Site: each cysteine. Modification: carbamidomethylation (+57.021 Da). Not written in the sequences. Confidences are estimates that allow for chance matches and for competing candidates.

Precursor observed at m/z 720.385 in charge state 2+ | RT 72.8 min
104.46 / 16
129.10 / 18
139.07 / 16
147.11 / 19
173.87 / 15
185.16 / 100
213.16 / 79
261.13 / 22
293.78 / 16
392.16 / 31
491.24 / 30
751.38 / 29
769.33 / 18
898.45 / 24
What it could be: {"IVVTEFPYMVNK": "90%"}
Modified residues: none | Molecular formula: C68H106N14O18S | Matched intensity: 69% | Source protein: DNA gyrase subunit A (gyrA, P72524) | Location: 256-267 | Organism: Streptococcus pneumoniae | Precursor neutral mass: 1438.755 Da
Peak annotations: 129.10 y1-18 | 147.11 y1 | 185.16 a2 | 213.16 b2 | 392.16 PYM internal | 751.38 y6 | 898.45 y7

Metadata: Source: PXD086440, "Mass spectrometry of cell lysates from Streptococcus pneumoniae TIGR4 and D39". Organisms in this study: Streptococcus pneumoniae TIGR4 and Streptococcus pneumoniae D39. Proteins were subjected to digestion with trypsin. Analysis was carried out on Q Exactive HF.